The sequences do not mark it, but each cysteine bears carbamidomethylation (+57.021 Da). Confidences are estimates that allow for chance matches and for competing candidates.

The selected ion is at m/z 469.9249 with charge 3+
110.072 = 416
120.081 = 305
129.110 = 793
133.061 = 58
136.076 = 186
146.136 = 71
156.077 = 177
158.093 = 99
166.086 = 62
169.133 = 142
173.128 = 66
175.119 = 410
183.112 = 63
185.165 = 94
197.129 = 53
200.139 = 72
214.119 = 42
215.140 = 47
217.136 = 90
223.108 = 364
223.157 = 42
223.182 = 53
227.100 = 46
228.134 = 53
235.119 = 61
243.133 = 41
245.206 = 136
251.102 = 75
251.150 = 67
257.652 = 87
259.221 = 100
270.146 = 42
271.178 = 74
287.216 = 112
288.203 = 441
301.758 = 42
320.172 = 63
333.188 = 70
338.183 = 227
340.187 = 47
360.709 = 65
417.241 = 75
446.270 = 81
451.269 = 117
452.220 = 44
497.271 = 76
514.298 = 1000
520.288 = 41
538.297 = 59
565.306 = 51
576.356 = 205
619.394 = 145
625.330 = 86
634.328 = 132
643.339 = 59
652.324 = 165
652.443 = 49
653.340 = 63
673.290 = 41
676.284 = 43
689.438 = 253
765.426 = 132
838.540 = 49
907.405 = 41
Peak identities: 110.072: Imm-H, 158.093: y1-NH3, 173.128: a2, 175.119: y1, 183.112: b2-H2O, 200.139: internal-NL-CO, 215.140: internal-LE-CO, 223.157: internal-IH-CO, 227.100: internal-EP, 228.134: internal-NL, 243.133: internal-LE, 251.150: internal-IH, 257.652: y4^2, 271.178: y2-NH3, 288.203: y2, 320.172: b3-H2O, 338.183: b3, 340.187: internal-LEP, 417.241: y3, 451.269: b4, 497.271: y4-NH3, 514.298: y4, 520.288: b5-H2O, 538.297: b5, 625.330: y5-H2O, 634.328: b6-H2O, 643.339: y5, 765.426: b7
Plausible peptides: {"SIHISNLEPELR": "firm, 99%"}
PTMs: none; Calculated mass: 1406.7518 Da; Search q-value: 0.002; From protein: Sideroflexin-3 (SFXN3, Q9BWM7); Organism: Homo sapiens; Neutral mass: 1406.753 Da; Termini: one end was not made by the enzyme

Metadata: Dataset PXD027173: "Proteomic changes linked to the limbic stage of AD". Biological source: Homo sapiens. Experimental condition: material: brain tissue, entorhinal cortex; clinical group: Alzheimer's disease (Braak stage III-IV); extract: NAS-d3 chemical acetylation, unenriched peptides (global proteome and acetylome). The digestion used trypsin. Instrument: Q Exactive HF (fragmentation by HCD).